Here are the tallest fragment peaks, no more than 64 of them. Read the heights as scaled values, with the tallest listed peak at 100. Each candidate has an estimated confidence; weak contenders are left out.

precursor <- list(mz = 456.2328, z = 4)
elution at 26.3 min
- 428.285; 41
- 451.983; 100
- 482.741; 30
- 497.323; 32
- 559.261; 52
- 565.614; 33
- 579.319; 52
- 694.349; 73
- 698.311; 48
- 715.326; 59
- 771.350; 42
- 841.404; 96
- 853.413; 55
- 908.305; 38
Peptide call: KEEEKISHFDGEFVK
ID confidence: high
Mods: none; Monoisotopic mass: 1820.8945 Da; Intensity explained: 62%; Cleavages seen: 5 of 14; Measured neutral mass: 1820.902 Da; Order taken from the database: K1-H8, G11-E12, F13-V14
Peak annotations: 451.983 precursor-NH3++++ | 482.741 b8-NH3++ | 559.261 b14+++ | 579.319 y5 | 694.349 y6 | 715.326 b12++ | 841.404 y7

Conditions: The sample under study is from Arabidopsis thaliana. Sample details: strain: Col-0; time: 2.5 weeks growth; medium: soil, 16 hour photoperiod. The proteins were cleaved with trypsin. Mass spectrometer: Q Exactive.